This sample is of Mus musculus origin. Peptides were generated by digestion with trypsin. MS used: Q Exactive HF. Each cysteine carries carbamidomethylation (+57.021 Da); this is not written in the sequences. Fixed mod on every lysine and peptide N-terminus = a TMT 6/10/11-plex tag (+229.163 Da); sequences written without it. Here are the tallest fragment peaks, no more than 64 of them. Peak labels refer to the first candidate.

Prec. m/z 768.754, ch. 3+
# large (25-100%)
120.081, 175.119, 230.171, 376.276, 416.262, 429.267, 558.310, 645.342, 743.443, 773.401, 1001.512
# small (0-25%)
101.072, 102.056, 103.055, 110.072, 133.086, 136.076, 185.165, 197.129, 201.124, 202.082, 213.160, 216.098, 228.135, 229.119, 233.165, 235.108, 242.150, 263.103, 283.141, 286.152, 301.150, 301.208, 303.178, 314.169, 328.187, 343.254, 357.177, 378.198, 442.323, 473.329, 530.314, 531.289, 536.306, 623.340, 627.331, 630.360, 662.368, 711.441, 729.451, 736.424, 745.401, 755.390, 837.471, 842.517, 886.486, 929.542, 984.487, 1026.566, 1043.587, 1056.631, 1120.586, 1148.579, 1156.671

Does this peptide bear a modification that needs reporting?
No modification to report.

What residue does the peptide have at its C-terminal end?
Arginine (R).

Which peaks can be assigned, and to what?
175.119	y(1) +R
303.178	y(2) +Q
416.262	y(3) +L
531.289	y(4) +D
630.360	y(5) +V
743.443	y(6) +I
842.517	y(7) +V
929.542	y(8) +S
1043.587	y(9) +N
1156.671	y(10) +L
301.208	b(1) +A
429.267	b(2) +Q
558.310	b(3) +E
645.342	b(4) +S
773.401	b(5) +Q
886.486	b(6) +I
1001.512	b(7) +D
1148.579	b(8) +F
286.152	y(2)-NH3
1026.566	y(9)-NH3
627.331	b(4)-H2O
755.390	b(5)-H2O
984.487	b(7)-NH3
530.314	a(3)
745.401	a(5)
1120.586	a(8)
185.165	internal-VI-CO
201.124	internal-ID-CO
202.082	internal-NS
213.160	internal-VI
216.098	internal-SQ
228.135	internal-LN
229.119	internal-ID
235.108	internal-DF-CO
242.150	internal-QI
263.103	internal-DF
283.141	internal-NSV-H2O
301.150	internal-NSV
328.187	internal-IVD
357.177	internal-QID
101.072	Imm-Q
102.056	Imm-E
120.081	Imm-F
230.171	whole tag

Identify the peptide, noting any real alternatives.
  AQESQIDFLNSVIVDLQR (prob. 99%)
Probable second peptide in the scan: LVWTLVDANVQTLSCK, 3+, precursor 769.11. Ions: y(1) 376.276, b(2) 442.323, y(2) 536.306, y(3) 623.340, b(4) 729.451, y(4) 736.424, y(5) 837.471, b(7) 1056.631